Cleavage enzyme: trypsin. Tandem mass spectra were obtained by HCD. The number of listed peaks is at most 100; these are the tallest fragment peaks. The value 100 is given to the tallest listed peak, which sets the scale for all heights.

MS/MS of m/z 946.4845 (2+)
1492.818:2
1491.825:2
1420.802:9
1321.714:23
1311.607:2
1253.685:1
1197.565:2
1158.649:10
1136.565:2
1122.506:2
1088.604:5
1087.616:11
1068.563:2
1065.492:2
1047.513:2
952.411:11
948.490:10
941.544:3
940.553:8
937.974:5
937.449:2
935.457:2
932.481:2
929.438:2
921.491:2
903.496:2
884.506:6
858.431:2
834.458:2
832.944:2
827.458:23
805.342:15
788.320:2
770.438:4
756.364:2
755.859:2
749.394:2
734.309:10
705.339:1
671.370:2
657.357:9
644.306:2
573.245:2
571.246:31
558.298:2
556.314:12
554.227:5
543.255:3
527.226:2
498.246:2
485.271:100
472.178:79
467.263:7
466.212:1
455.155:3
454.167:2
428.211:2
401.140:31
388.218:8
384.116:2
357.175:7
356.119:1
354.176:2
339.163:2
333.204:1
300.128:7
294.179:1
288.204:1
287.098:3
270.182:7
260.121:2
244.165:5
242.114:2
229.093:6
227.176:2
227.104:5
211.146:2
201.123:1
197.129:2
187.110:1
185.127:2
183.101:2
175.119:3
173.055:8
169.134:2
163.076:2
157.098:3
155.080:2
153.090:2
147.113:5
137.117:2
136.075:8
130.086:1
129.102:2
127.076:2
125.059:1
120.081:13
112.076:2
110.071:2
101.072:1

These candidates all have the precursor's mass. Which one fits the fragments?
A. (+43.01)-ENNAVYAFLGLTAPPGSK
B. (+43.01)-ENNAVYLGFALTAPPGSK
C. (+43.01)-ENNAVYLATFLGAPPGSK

Best fit: A
Matched b and y ions: 21 for A, 17 for B and 14 for C.

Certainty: very high, 99%
Marked peaks:
y1 +K	147.113
y4 +PGS	388.218
y5 +P	485.271
y6 +A	556.314
y7 +T	657.357
y8 +L	770.438
y9 +G	827.458
y10 +L	940.553
y11 +F	1087.616
y12 +A	1158.649
y13 +Y	1321.714
y15 +AV	1491.825
b1 +(+43.01)-E	173.055
b2 +N	287.098
b3 +N	401.140
b4 +A	472.178
b5 +V	571.246
b6 +Y	734.309
b7 +A	805.342
b8 +F	952.411
b9 +L	1065.492
y1-H2O	129.102
y1-NH3	130.086
y5-H2O	467.263
b3-NH3	384.116
b4-H2O	454.167
b4-NH3	455.155
b7-NH3	788.320
a5	543.255
prec-NH3++	937.974
internal PG	155.080
internal NN	229.093
internal PGS	242.114
internal NNA	300.128
internal PPGS	339.163
imm F	120.081
imm Y	136.075
y15 isotope	1492.818